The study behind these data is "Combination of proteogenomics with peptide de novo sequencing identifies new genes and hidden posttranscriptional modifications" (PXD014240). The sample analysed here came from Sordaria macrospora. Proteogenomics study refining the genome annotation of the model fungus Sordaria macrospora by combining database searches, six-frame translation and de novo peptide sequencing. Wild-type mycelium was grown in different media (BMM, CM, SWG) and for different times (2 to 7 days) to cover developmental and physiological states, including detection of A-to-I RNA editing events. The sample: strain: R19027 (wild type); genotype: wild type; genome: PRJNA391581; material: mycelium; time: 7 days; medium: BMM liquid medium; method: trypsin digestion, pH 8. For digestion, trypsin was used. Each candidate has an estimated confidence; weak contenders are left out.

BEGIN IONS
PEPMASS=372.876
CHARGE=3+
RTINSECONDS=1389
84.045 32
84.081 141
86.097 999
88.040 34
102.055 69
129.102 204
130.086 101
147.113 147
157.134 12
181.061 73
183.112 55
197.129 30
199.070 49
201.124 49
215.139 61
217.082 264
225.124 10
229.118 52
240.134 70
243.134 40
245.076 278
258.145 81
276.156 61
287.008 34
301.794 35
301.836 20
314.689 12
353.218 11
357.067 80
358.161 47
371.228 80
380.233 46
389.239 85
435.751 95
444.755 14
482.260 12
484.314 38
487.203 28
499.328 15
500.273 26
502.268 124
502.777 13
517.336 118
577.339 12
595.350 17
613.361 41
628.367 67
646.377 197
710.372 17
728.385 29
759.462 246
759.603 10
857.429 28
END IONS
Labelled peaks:
147.113: y1
276.156: y2
389.239: y3
517.336: y4
646.377: y5
759.462: y6
380.233: y6++
444.755: y7++
502.268: y8++
229.118: b2
358.161: b3
728.385: b6
129.102: y1-H2O
130.086: y1-NH3
258.145: y2-H2O
371.228: y3-H2O
499.328: y4-H2O
628.367: y5-H2O
314.689: y5-H2O++
435.751: y7-H2O++
710.372: b6-H2O
201.124: a2
215.139: int. EL-CO
217.082: int. DE-CO
225.124: int. EL-H2O
243.134: int. EL
245.076: int. DE
484.314: int. LEKI
487.203: int. DELE
500.273: int. ELEK
84.045: immonium E-H2O
84.081: immonium K-NH3
86.097: immonium L/I
88.040: immonium D
102.055: immonium E
Best hit: LDELEKIEK
Estimated probability: 99%
Other candidates: none found
Mods: none | Formula: C49H85N11O18 | Backbone bonds with an ion: 8 of 8 | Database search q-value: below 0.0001 | From protein: Hsp90 chaperone protein kinase-targeting subunit (SMACR_01906, A0A8S8ZTC9) | Measured neutral mass: 1115.606 Da